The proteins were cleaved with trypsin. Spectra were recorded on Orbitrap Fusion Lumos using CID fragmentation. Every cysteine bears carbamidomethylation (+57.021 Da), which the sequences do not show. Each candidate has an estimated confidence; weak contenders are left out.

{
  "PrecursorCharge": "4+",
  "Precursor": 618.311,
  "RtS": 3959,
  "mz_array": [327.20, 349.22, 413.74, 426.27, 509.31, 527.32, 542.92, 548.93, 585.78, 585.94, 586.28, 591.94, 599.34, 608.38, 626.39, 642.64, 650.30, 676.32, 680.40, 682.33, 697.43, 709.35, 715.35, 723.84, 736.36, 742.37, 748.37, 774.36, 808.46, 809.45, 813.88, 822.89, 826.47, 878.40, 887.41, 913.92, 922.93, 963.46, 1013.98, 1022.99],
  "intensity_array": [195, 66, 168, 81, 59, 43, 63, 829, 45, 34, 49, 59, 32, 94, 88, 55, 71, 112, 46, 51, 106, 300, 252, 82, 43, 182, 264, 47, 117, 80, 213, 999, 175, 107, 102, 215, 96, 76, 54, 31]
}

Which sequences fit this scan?
NLVVTVAEPTFEATQQMMAHPR
Posterior probability: 99%

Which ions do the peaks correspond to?
b3 327.20
b4 426.27
b5-H2O 509.31
b5 527.32
y14+++ 548.93
y10++ 585.78
y15+++ 591.94
b6-H2O 608.38
b6 626.39
y11++ 650.30
b7-NH3 680.40
y18+++ 682.33
b7 697.43
y19+++ 715.35
y12++ 723.84
y20+++ 748.37
y13++ 774.36
b8-H2O 808.46
y14-H2O++ 813.88
y14++ 822.89
b8 826.47
y15-H2O++ 878.40
y15++ 887.41
y16-H2O++ 913.92
y16++ 922.93
y17-H2O++ 963.46
y18-H2O++ 1013.98
y18++ 1022.99

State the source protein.
Propanal dehydrogenase (CoA-propanoylating) (pduP, Q9XDN1, Salmonella typhimurium), residues 190 to 211; it is shared, with other genes numbering 15.